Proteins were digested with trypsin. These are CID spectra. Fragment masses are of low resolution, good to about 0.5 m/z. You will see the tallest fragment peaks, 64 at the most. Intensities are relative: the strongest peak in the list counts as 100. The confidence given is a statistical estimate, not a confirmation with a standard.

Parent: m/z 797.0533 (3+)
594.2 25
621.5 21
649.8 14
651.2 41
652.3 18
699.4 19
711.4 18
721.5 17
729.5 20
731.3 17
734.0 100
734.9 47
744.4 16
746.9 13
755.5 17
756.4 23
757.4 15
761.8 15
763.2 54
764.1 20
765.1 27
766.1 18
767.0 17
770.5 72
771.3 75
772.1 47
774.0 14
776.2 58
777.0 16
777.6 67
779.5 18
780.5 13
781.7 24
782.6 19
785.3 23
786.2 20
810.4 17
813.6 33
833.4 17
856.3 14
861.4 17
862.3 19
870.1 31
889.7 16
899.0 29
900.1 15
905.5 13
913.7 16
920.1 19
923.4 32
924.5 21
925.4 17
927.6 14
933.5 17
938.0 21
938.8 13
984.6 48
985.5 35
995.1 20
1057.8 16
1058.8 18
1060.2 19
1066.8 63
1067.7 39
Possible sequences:
#1 (cam)-SIPDGTEHGDFLALDLGGTNFR | 0.35
Precursor neutral mass: 2388.138 Da
Fragment annotation:
594.2 y5
651.2 y6
652.3 y6+i
699.4 b13²⁺
813.6 b15²⁺
870.1 b16²⁺
1066.8 y20²⁺